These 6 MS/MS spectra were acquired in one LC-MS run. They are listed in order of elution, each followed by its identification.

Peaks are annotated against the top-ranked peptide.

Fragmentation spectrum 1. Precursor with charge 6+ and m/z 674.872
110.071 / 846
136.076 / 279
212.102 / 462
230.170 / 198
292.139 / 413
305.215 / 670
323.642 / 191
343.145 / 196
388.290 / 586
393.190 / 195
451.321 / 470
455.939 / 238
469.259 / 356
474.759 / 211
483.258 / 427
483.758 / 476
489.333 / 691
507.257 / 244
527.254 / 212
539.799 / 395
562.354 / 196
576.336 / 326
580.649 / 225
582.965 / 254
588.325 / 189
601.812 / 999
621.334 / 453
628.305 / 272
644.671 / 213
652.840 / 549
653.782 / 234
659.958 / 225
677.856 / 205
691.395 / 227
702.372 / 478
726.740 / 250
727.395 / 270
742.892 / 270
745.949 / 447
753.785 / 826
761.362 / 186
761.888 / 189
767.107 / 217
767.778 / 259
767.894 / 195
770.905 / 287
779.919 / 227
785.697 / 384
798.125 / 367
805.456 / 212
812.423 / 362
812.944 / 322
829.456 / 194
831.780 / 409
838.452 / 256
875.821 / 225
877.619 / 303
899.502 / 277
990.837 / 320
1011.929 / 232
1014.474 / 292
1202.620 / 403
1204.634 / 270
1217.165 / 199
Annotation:
- 451.321: y1 +K(tmtpro)
- 1202.620: y8
- 601.812: y8²⁺
- 489.333: b2 +(tmtpro)-AL
- 691.395: b4 +SD
- 483.258: b6²⁺ +HH
- 539.799: b7²⁺ +I
- 621.334: b8²⁺ +Y
- 770.905: b11²⁺ +LEG
- 562.354: y2-NH3
- 761.888: b11-H2O²⁺
- 812.423: b12-H2O²⁺
- 292.139: internal PGH
- 393.190: internal TPGH
- 110.071: imm(H)
- 136.076: imm(Y)
- 305.215: tag ion
- 483.758: b6²⁺+i
Top candidate: (tmtpro)-ALSDHHIYLEGTLLK(tmtpro)PNMVTPGHAC(cam)TQK(tmtpro) (very likely)
Theoretical neutral mass: 4043.1906 Da
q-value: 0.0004
Protein: Fructose-bisphosphate aldolase A (ALDOA, P04075)
Precursor neutral mass: 4043.188 Da

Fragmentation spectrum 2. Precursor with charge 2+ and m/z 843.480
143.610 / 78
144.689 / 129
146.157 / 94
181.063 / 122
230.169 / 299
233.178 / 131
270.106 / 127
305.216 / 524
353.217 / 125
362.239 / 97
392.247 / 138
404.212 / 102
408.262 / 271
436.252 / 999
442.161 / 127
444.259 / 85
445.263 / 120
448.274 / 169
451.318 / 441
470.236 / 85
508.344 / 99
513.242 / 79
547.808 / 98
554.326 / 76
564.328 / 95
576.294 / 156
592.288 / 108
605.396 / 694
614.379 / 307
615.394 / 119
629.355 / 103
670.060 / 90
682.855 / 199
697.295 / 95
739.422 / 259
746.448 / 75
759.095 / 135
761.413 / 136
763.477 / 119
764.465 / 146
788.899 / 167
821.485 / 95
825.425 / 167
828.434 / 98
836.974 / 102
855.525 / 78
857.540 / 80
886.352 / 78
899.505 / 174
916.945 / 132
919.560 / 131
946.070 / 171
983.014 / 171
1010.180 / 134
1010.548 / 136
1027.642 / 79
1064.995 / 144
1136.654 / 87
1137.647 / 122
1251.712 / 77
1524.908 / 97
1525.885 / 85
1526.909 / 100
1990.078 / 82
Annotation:
- 451.318: y1 +K(tmtpro)
- 508.344: y2 +G
- 605.396: y3 +P
- 763.477: y5 +SA
- 919.560: y7 +GV
- 436.252: b1 +(tmtpro)-M
- 1010.548: b7
- 746.448: y5-NH3
- 1136.654: y9-NH3
- 408.262: a1
- 305.216: tag ion
Top candidate: (tmtpro)-MPSFGVSAPGK(tmtpro) (near certain)
Theoretical neutral mass: 1684.9468 Da
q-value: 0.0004
Protein: Protein AHNAK2 (AHNAK2, Q8IVF2)
Precursor neutral mass: 1684.945 Da

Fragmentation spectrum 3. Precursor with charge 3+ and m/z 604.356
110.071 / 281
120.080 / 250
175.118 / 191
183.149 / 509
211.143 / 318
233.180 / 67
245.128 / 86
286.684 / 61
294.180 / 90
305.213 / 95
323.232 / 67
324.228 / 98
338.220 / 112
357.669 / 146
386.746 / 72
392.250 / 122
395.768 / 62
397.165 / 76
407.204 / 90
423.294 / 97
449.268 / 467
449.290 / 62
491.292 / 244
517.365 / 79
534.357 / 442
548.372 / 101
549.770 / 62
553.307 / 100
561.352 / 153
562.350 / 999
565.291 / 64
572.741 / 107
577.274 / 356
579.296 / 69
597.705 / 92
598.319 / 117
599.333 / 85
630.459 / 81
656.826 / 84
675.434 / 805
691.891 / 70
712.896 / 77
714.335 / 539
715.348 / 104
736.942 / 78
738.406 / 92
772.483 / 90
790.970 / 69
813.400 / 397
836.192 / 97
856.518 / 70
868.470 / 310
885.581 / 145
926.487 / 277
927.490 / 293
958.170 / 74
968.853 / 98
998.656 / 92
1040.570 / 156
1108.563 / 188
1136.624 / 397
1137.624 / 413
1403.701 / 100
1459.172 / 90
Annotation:
- 175.118: y1 +R
- 577.274: y4 +C(cam)LE
- 714.335: y5 +H
- 357.669: y5²⁺
- 813.400: y6 +V
- 407.204: y6²⁺
- 926.487: y7 +L
- 1136.624: y9 +PI
- 392.250: b1 +(tmtpro)-S
- 449.268: b2 +G
- 562.350: b3 +I
- 675.434: b4 +L
- 772.483: b5 +P
- 885.581: b6 +I
- 998.656: b7 +L
- 534.357: a3
- 183.149: internal LP-CO
- 211.143: internal LP
- 324.228: internal ILP
- 397.165: internal VHC(cam)
- 423.294: internal PILV
- 110.071: imm(H)
- 305.213: tag ion
- 927.490: y7+i
- 1137.624: y9+i
Top candidate: (tmtpro)-SGILPILVHC(cam)LER (near certain)
Theoretical neutral mass: 1810.0460 Da
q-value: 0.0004
Protein: Importin subunit alpha-3 (KPNA4, O00629)
Precursor neutral mass: 1810.046 Da

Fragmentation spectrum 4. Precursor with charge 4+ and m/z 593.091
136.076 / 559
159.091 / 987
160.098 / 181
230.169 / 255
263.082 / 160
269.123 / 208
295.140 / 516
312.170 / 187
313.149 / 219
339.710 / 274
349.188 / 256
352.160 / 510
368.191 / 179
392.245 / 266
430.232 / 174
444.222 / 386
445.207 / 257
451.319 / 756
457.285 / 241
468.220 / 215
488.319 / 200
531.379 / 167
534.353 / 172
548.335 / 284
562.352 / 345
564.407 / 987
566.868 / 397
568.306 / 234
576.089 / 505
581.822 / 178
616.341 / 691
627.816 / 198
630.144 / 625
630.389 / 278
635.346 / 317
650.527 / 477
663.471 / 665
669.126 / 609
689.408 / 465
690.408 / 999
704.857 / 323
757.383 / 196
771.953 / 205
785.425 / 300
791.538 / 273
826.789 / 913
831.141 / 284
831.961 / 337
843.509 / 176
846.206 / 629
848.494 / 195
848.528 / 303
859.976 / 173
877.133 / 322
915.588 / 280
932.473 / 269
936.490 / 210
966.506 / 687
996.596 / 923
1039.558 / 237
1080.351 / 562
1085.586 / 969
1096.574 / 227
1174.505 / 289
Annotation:
- 451.319: y1 +K(tmtpro)
- 564.407: y2 +L
- 663.471: y3 +V
- 791.538: y4 +Q
- 392.245: b1 +(tmtpro)-S
- 562.352: b3 +IG
- 690.408: b4 +Q
- 1039.558: b6 +WY
- 1096.574: b7 +G
- 831.961: y12-NH3²⁺
- 534.353: a3
- 269.123: internal GPN
- 295.140: internal PNT-H2O
- 313.149: internal PNT
- 136.076: imm(Y)
- 159.091: imm(W)
Top candidate: (tmtpro)-SIGQWYGPNTVAQVLK(tmtpro) (near certain)
Theoretical neutral mass: 2368.3400 Da
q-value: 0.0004
Protein: Cysteine protease ATG4B (ATG4B, Q9Y4P1)
Precursor neutral mass: 2368.335 Da

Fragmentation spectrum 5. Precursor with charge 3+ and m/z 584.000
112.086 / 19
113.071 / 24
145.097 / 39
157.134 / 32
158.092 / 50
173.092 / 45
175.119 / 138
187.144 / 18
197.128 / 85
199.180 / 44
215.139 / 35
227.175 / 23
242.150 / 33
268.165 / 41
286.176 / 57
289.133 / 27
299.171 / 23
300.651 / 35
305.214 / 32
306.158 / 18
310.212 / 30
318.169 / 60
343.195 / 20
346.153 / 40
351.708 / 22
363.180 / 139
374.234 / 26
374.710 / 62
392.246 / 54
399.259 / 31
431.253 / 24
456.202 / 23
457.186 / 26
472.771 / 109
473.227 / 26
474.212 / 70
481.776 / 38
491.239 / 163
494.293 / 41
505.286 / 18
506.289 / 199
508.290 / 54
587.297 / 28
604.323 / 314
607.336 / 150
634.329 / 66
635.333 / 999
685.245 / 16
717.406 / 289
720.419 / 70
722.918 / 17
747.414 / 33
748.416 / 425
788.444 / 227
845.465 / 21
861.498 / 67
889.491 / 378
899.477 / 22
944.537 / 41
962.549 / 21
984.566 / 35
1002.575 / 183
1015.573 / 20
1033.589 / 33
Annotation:
- 175.119: y1 +R
- 306.158: y2 +M
- 363.180: y3 +G
- 491.239: y4 +Q
- 604.323: y5 +I
- 717.406: y6 +I
- 788.444: y7 +A
- 889.491: y8 +T
- 1002.575: y9 +L
- 392.246: b1 +(tmtpro)-S
- 506.289: b2 +N
- 635.333: b3 +E
- 748.416: b4 +I
- 861.498: b5 +L
- 962.549: b6 +T
- 1033.589: b7 +A
- 158.092: y1-NH3
- 289.133: y2-NH3
- 346.153: y3-NH3
- 473.227: y4-H2O
- 474.212: y4-NH3
- 587.297: y5-NH3
- 984.566: y9-H2O
- 944.537: b6-H2O
- 1015.573: b7-H2O
- 607.336: a3
- 720.419: a4
- 145.097: internal TA-CO
- 173.092: internal TA
- 187.144: internal LT-CO
- 197.128: internal LT-H2O
- 199.180: internal IL-CO
- 215.139: internal LT
- 227.175: internal IL
- 242.150: internal IQ
- 268.165: internal LTA-H2O
- 286.176: internal LTA
- 299.171: internal IQG
- 399.259: internal ILTA
- 112.086: imm(R-NH3)
- 305.214: tag ion
Top candidate: (tmtpro)-SNEILTAIIQGMR (near certain)
Theoretical neutral mass: 1748.9779 Da
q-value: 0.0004
Protein: Importin subunit beta-1 (KPNB1, Q14974)
Precursor neutral mass: 1748.978 Da

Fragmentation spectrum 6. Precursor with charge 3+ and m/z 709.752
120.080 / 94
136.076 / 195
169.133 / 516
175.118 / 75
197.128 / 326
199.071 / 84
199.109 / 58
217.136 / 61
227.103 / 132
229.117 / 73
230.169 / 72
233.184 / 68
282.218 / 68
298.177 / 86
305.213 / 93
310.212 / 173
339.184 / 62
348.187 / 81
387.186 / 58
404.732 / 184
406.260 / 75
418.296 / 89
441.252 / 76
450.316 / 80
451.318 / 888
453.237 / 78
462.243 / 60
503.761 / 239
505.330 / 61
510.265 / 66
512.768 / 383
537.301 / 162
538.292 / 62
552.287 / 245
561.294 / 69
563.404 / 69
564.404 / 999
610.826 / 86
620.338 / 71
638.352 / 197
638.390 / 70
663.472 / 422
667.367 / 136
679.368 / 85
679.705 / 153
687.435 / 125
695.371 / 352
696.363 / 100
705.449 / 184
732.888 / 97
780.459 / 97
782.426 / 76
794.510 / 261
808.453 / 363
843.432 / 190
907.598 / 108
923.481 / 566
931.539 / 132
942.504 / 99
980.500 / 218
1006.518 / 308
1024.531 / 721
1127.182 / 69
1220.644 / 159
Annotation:
- 451.318: y1 +K(tmtpro)
- 564.404: y2 +I
- 663.472: y3 +V
- 794.510: y4 +M
- 907.598: y5 +L
- 406.260: b1 +(tmtpro)-T
- 537.301: b2 +M
- 638.352: b3 +T
- 695.371: b4 +G
- 808.453: b5 +L
- 923.481: b6 +D
- 1024.531: b7 +T
- 1220.644: b9 +PV
- 620.338: b3-H2O
- 1006.518: b7-H2O
- 780.459: a5
- 169.133: internal PV-CO
- 197.128: internal PV
- 199.109: internal TP
- 229.117: internal LD
- 298.177: internal TPV
- 310.212: internal PVL
- 387.186: internal TGLD
- 441.252: internal PVLM
- 305.213: tag ion
Top candidate: (tmtpro)-TMTGLDTPVLMVIK(tmtpro) (near certain)
Theoretical neutral mass: 2126.2340 Da
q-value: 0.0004
Protein: Oxidation resistance protein 1 (OXR1, Q8N573)
Precursor neutral mass: 2126.234 Da

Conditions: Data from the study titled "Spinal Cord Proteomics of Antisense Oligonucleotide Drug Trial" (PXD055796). The sample was obtained from Homo sapiens. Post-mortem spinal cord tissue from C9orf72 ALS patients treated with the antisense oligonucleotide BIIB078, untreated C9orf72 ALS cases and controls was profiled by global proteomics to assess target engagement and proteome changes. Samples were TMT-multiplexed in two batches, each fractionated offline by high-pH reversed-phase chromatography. The sample: run type: fraction series; material: spinal cord tissue; extract: high-pH reversed-phase peptide fraction; fraction: 28. The digest was prepared with trypsin. Instrument: Orbitrap Astral, HCD.